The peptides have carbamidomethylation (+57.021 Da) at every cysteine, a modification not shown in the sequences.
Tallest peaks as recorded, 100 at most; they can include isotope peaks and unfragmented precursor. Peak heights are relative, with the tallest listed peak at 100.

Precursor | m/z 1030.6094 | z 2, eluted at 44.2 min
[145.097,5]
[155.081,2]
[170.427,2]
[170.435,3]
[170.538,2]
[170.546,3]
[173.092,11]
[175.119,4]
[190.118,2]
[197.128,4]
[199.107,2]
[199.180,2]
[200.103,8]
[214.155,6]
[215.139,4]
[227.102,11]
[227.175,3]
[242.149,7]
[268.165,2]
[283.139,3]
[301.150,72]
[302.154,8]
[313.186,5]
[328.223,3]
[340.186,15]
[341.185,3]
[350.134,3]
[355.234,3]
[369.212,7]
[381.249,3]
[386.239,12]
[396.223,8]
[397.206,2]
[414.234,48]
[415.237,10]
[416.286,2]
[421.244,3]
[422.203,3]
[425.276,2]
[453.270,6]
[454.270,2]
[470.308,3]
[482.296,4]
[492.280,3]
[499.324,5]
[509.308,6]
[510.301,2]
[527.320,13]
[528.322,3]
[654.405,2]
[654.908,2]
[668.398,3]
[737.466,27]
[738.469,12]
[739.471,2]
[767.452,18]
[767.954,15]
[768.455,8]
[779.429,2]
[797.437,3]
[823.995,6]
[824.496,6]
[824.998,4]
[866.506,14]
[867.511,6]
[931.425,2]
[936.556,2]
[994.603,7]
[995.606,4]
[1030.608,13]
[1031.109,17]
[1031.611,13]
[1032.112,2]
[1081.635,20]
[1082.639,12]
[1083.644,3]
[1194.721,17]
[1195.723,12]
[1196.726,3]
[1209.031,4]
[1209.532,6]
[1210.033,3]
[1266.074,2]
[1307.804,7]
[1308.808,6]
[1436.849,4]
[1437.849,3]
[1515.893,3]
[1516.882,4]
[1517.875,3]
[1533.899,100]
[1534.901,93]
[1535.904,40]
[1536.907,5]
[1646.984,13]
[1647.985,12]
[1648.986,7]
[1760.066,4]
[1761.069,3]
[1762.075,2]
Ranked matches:
1. TAQILPEIISKEPLGPVVR (confidence 99%)
PTMs: none | Molecular formula: C94H162N24O27 | Calculated monoisotopic mass: 2059.2041 Da | Precursor error: +0.1 ppm | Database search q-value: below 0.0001 | Protein: General L-amino acid-binding periplasmic protein (aapJ, B6EHS9) | Location: 216-234 | Organism: Aliivibrio salmonicida | Neutral mass: 2059.204 Da
Peak assignments: 145.097 -> a2 | 155.081 -> b2-H2O | 173.092 -> b2 | 175.119 -> y1 | 197.128 -> internal PV | 199.107 -> internal PE-CO | 199.180 -> internal IL-CO | 200.103 -> internal AQ | 214.155 -> internal QI-CO | 227.102 -> internal PE | 227.175 -> internal IL | 242.149 -> internal QI | 268.165 -> internal PLG | 283.139 -> b3-H2O | 301.150 -> b3 | 302.154 -> b3+i | 313.186 -> internal AQI | 340.186 -> internal LPE | 355.234 -> internal QIL | 386.239 -> a4 | 396.223 -> b4-H2O | 397.206 -> b4-NH3 | 414.234 -> b4 | 415.237 -> b4+i | 453.270 -> internal ILPE | 454.270 -> internal ILPE+i | 470.308 -> y4 | 499.324 -> a5 | 509.308 -> b5-H2O | 527.320 -> b5 | 528.322 -> b5+i | 654.405 -> y12(2+) | 654.908 -> y12(2+)+i | 668.398 -> internal PEIISK | 737.466 -> y7 | 738.469 -> y7+i | 739.471 -> y7+2i | 767.452 -> b14(2+) | 767.954 -> b14(2+)+i | 768.455 -> b14(2+)+2i | 823.995 -> y15(2+) | 824.496 -> y15(2+)+i | 824.998 -> y15(2+)+2i | 994.603 -> y9 | 995.606 -> y9+i | 1030.608 -> prec(2+) | 1031.109 -> prec(2+)+i | 1031.611 -> prec(2+)+2i | 1032.112 -> prec(2+)+3i | 1081.635 -> y10 | 1082.639 -> y10+i | 1083.644 -> y10+2i | 1307.804 -> y12 | 1308.808 -> y12+i | 1436.849 -> y13 | 1437.849 -> y13+i | 1533.899 -> b14 | 1534.901 -> b14+i | 1535.904 -> b14+2i | 1536.907 -> b14+3i | 1646.984 -> y15 | 1647.985 -> y15+i | 1648.986 -> y15+2i | 1760.066 -> y16 | 1761.069 -> y16+i | 1762.075 -> y16+2i

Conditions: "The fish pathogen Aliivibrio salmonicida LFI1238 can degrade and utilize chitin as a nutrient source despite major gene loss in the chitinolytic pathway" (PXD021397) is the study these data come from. Sample from Aliivibrio salmonicida LFI1238. Experimental condition: strain: LFI1238; medium: minimal medium with 1% beta-chitin as sole carbon source; time: mid-exponential phase. Digested with trypsin. Note that the data were acquired on Q Exactive with HCD fragmentation.